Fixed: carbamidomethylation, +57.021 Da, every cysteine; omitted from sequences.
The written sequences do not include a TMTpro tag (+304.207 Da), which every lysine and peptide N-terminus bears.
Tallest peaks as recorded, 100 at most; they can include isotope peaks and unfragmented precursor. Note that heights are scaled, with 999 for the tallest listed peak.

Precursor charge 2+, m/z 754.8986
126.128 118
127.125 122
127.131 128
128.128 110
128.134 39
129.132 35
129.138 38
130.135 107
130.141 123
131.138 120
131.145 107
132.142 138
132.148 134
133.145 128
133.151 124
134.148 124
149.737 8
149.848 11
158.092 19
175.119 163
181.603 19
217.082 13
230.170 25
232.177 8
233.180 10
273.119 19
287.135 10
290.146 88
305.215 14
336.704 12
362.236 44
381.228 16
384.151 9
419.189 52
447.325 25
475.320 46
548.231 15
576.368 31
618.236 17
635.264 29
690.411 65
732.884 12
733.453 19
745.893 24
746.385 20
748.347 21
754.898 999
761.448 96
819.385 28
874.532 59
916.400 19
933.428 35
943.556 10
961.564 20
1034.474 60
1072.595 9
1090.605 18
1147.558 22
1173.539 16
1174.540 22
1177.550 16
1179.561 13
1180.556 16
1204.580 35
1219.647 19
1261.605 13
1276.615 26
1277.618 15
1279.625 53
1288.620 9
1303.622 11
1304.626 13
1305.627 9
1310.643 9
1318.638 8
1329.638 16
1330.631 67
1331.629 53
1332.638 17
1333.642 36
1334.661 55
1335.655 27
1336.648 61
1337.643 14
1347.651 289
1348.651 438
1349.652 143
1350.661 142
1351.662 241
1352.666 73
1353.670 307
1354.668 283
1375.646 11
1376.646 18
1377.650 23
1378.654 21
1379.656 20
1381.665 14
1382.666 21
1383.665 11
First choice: GITNALSEEDR
Conf.: almost certain
Elemental formula: C56[13C]7H106N16[15N]2O24 | Error: +1.6 ppm | Matched intensity: 57% | Backbone bonds with an ion: 10 of 10 | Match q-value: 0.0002 | From protein: Bifunctional glutamate/proline--tRNA ligase (Eprs1, Q8CGC7) | Location: 1310-1320 | Specificity: one end was not made by the enzyme | Order not fixed by the main ion series: none
Peak annotations: 126.128 = tag reporter, 127.125 = tag reporter, 127.131 = tag reporter, 128.128 = tag reporter, 128.134 = tag reporter, 129.132 = tag reporter, 129.138 = tag reporter, 130.135 = tag reporter, 130.141 = tag reporter, 131.138 = tag reporter, 131.145 = tag reporter, 132.142 = tag reporter, 132.148 = tag reporter, 133.145 = tag reporter, 133.151 = tag reporter, 134.148 = tag reporter, 158.092 = y1-NH3, 175.119 = y1, 273.119 = y2-NH3, 287.135 = internal-TNA, 290.146 = y2, 305.215 = intact tag, 362.236 = b1, 419.189 = y3, 447.325 = a2, 475.320 = b2, 548.231 = y4, 576.368 = b3, 618.236 = y5-NH3, 635.264 = y5, 690.411 = b4, 733.453 = a5, 745.893 = precursor-H2O++, 746.385 = precursor-NH3++, 748.347 = y6, 754.898 = precursor++, 761.448 = b5, 819.385 = y7, 874.532 = b6, 916.400 = y8-NH3, 933.428 = y8, 943.556 = b7-H2O, 961.564 = b7, 1034.474 = y9, 1072.595 = b8-H2O, 1090.605 = b8, 1147.558 = y10, 1219.647 = b9

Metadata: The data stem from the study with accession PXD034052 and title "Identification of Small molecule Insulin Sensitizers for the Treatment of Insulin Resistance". This one is from Mus musculus. Recorded for this sample: multiplex: pooled TMTpro-16plex channels of mixed experimental conditions. Digestion protease: trypsin. Spectra from Orbitrap Eclipse, fragmentation method HCD.